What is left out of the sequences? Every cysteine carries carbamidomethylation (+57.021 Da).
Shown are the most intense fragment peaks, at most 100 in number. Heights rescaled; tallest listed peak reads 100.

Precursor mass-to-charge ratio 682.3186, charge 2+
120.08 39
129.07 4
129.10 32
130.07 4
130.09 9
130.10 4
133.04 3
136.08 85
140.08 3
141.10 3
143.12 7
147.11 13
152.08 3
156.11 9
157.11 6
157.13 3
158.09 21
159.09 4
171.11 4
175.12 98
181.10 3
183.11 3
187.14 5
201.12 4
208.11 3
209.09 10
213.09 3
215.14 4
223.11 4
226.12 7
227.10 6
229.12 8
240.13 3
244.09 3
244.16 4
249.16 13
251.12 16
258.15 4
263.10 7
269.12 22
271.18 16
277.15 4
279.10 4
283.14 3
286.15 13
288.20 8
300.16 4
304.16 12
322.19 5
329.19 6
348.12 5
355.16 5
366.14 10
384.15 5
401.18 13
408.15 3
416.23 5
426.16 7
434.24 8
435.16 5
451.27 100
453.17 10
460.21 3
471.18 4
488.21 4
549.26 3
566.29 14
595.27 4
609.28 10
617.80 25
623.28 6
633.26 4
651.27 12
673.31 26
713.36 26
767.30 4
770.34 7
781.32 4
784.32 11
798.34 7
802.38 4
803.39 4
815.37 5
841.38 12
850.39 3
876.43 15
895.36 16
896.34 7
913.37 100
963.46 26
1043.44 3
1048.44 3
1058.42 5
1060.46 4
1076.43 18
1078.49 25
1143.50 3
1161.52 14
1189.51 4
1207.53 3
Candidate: ERDSYFDYLR
Est. probability: 99%
Formula: C61H86N16O20 | Precursor error: +1.6 ppm | Backbone bonds with an ion: 9 of 9 | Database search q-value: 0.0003 | From protein: BON domain-containing protein (TDE_0009, Q73RS6) | Location: 66-75
Explained peaks:
175.12 y1
288.20 y2
451.27 y3
566.29 y4
713.36 y5
876.43 y6
963.46 y7
1078.49 y8
617.80 y9++
286.15 b2
401.18 b3
488.21 b4
651.27 b5
798.34 b6
913.37 b7
1076.43 b8
1189.51 b9
595.27 b9++
157.11 y1-H2O
158.09 y1-NH3
271.18 y2-NH3
434.24 y3-NH3
549.26 y4-NH3
609.28 y9-NH3++
269.12 b2-NH3
384.15 b3-NH3
471.18 b4-NH3
633.26 b5-H2O
895.36 b7-H2O
896.34 b7-NH3
1058.42 b8-H2O
623.28 a5
770.34 a6
1048.44 a8
1161.52 a9
673.31 parent-H2O++
249.16 YL-CO internal
263.10 FD internal
277.15 YL internal
279.10 DY internal
426.16 YFD internal
120.08 imm F
136.08 imm Y

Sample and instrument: Derived from Treponema denticola ATCC 35405. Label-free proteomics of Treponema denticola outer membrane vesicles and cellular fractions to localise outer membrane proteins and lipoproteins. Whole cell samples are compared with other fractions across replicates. SDS-PAGE for 6 min, in-gel trypsin digestion, Orbitrap (Q Exactive) LC-MS/MS, label-free quantification with MaxQuant. Recorded for this sample: strain: ATCC 35405. Enzyme used for proteolysis: trypsin. These are HCD spectra acquired on Q Exactive.